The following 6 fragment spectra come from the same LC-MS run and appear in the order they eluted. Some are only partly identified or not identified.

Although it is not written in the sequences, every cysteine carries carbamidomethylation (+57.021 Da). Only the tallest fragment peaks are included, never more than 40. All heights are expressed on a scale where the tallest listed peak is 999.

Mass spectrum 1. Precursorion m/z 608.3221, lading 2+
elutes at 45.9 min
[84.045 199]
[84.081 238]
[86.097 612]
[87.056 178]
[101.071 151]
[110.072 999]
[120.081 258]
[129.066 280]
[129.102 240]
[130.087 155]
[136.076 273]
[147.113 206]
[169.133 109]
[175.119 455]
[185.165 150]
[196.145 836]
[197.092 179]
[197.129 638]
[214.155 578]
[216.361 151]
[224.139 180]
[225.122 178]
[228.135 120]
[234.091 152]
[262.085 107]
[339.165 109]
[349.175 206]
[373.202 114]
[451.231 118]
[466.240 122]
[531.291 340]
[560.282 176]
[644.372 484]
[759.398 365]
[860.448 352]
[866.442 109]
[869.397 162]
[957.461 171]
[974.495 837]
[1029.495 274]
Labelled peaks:
| m/z | ion |
|---|---|
| 175.119 | y1 |
| 531.291 | y4 |
| 644.372 | y5 |
| 759.398 | y6 |
| 860.448 | y7 |
| 974.495 | y8 |
| 957.461 | y8-NH3 |
| 224.139 | b2-H2O |
| 225.122 | b2-NH3 |
| 339.165 | b3-NH3 |
| 101.071 | a1 |
| 214.155 | a2 |
| 228.135 | IN internal |
| 84.045 | E-H2O immonium |
| 86.097 | L/I immonium |
| 87.056 | N immonium |
Sequence: QINTDLNLER
Reliability: 0.99
Also possible: none
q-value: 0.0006 | Precursor neutral mass: 1214.630 Da | Peptide ends: one end was not made by the enzyme | Order not fixed by the main ion series: Q1-I2, N7-E9

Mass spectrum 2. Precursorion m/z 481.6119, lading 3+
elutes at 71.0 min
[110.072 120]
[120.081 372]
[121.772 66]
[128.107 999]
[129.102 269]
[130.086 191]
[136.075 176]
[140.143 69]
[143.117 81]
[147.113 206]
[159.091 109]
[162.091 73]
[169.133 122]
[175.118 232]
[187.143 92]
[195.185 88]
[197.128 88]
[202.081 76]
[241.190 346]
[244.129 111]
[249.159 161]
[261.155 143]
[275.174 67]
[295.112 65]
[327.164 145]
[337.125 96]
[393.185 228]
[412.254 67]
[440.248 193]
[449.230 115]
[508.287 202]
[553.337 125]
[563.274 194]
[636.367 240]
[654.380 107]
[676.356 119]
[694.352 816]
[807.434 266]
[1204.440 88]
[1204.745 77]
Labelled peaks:
| m/z | ion |
|---|---|
| 147.113 | y1 |
| 261.155 | y2 |
| 449.230 | y4 |
| 563.274 | y5 |
| 676.356 | y6 |
| 327.164 | b3 |
| 440.248 | b4 |
| 553.337 | b5 |
| 654.380 | b6 |
| 129.102 | y1-H2O |
| 130.086 | y1-NH3 |
| 244.129 | y2-NH3 |
| 636.367 | b6-H2O |
| 412.254 | a4 |
Sequence: (+26.02)-KGDILTLLNSTNK
Reliability: 0.80
Also possible: none
Precursor neutral mass: 1441.814 Da

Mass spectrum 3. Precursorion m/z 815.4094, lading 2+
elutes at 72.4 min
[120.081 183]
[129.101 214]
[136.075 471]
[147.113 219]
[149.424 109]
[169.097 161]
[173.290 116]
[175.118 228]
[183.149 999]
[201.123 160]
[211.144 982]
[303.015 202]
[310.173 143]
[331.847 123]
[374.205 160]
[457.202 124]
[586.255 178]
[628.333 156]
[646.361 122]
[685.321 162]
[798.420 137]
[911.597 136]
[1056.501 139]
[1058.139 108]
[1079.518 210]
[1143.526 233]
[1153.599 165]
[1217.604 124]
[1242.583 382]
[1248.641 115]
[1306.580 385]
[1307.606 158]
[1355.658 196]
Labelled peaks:
| m/z | ion |
|---|---|
| 147.113 | y1 |
| 310.173 | y2 |
| 457.202 | y3 |
| 586.255 | y4 |
| 685.321 | y5 |
| 798.420 | y6 |
| 1056.501 | y8 |
| 1143.526 | y9 |
| 1306.580 | y10 |
| 211.144 | b2 |
| 129.101 | y1-H2O |
| 1079.518 | y9-CH4SO |
| 1242.583 | y10-CH4SO |
| 183.149 | a2 |
| 374.205 | PIY internal |
| 136.075 | Y immonium |
Sequence: LPIYSEEIVEM(+15.99)YK
Reliability: 0.99
Also possible: none
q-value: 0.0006 | Precursor neutral mass: 1628.804 Da | Peptide ends: one end was not made by the enzyme | Order not fixed by the main ion series: L1-P2

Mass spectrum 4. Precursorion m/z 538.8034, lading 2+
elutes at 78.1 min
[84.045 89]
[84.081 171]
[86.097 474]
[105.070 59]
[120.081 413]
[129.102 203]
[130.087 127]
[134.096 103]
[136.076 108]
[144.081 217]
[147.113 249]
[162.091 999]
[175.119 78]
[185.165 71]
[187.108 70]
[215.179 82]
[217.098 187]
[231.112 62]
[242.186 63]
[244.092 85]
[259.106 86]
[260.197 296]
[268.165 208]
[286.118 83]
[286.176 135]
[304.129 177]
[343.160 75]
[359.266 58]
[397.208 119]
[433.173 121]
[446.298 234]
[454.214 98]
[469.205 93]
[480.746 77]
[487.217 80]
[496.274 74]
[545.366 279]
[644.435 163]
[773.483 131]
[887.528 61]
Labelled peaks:
| m/z | ion |
|---|---|
| 147.113 | y1 |
| 260.197 | y2 |
| 359.266 | y3 |
| 446.298 | y4 |
| 545.366 | y5 |
| 644.435 | y6 |
| 773.483 | y7 |
| 887.528 | y8 |
| 304.129 | b2 |
| 433.173 | b3 |
| 129.102 | y1-H2O |
| 130.087 | y1-NH3 |
| 242.186 | y2-H2O |
| 286.118 | b2-H2O |
| 162.091 | a1 |
| 187.108 | VS internal |
| 244.092 | NE internal |
| 268.165 | VVS-H2O internal |
| 286.176 | VVS internal |
| 343.160 | NEV internal |
| 84.045 | E-H2O immonium |
| 84.081 | K-NH3 immonium |
| 86.097 | L/I immonium |
| 120.081 | F immonium |
Sequence: (+42.01)-FNEVVSVLK
Reliability: 0.85
Also possible: none
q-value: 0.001 | Precursor neutral mass: 1075.592 Da | Order not fixed by the main ion series: none

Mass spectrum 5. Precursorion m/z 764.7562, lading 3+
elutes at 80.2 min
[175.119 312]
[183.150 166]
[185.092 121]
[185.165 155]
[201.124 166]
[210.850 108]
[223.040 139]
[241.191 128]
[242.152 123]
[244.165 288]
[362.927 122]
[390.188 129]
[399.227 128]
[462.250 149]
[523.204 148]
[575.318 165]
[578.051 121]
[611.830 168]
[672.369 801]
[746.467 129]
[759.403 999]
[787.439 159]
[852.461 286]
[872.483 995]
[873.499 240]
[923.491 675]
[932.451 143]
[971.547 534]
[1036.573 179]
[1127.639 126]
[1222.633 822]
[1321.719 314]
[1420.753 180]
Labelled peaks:
| m/z | ion |
|---|---|
| 175.119 | y1 |
| 575.318 | y5 |
| 672.369 | y6 |
| 759.403 | y7 |
| 872.483 | y8 |
| 971.547 | y9 |
| 1127.639 | y11 |
| 852.461 | b7 |
| 923.491 | b8 |
| 462.250 | b8++ |
| 1036.573 | b9 |
| 1222.633 | b11 |
| 611.830 | b11++ |
| 1321.719 | b12 |
| 1420.753 | b13 |
| 241.191 | a2 |
| 185.092 | SP internal |
| 201.124 | LS internal |
| 399.227 | LEGV internal |
Sequence: (+42.01)-LLSRPQDALEGVVLSPSLEAR
Reliability: 0.70
Also possible: none
Precursor neutral mass: 2291.247 Da

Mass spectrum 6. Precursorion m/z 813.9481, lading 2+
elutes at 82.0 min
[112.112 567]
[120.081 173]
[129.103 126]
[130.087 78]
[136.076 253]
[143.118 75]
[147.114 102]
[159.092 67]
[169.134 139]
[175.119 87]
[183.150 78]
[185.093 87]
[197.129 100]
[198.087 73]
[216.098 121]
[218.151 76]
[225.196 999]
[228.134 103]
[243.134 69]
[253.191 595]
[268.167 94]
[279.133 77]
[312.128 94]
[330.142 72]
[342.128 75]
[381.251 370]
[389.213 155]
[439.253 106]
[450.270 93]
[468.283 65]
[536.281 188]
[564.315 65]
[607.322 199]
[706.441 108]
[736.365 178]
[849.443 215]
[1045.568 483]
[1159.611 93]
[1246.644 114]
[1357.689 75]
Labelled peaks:
| m/z | ion |
|---|---|
| 147.114 | y1 |
| 218.151 | y2 |
| 389.213 | y4 |
| 536.281 | y5 |
| 607.322 | y6 |
| 736.365 | y7 |
| 849.443 | y8 |
| 1045.568 | y10 |
| 1159.611 | y11 |
| 1246.644 | y12 |
| 253.191 | b2 |
| 381.251 | b3 |
| 468.283 | b4 |
| 129.103 | y1-H2O |
| 130.087 | y1-NH3 |
| 1357.689 | y13-NH3 |
| 450.270 | b4-H2O |
| 564.315 | b5-H2O |
| 112.112 | a1 |
| 225.196 | a2 |
| 169.134 | PV-CO internal |
| 197.129 | PV internal |
| 198.087 | QS-H2O internal |
| 216.098 | QS internal |
| 243.134 | LE internal |
| 312.128 | QSN-H2O internal |
| 330.142 | QSN internal |
| 439.253 | PVLE internal |
| 120.081 | F immonium |
Sequence: (+26.02)-LLQSNPVLEAFGNAK
Reliability: 0.85
Also possible: none
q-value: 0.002 | Precursor neutral mass: 1625.882 Da | Order not fixed by the main ion series: L1-L2, P6-V7, G12-N13

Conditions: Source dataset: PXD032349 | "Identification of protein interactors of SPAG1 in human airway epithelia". The sample was obtained from Homo sapiens. Enzyme: trypsin. Note that the data were acquired on Q Exactive HF with HCD fragmentation.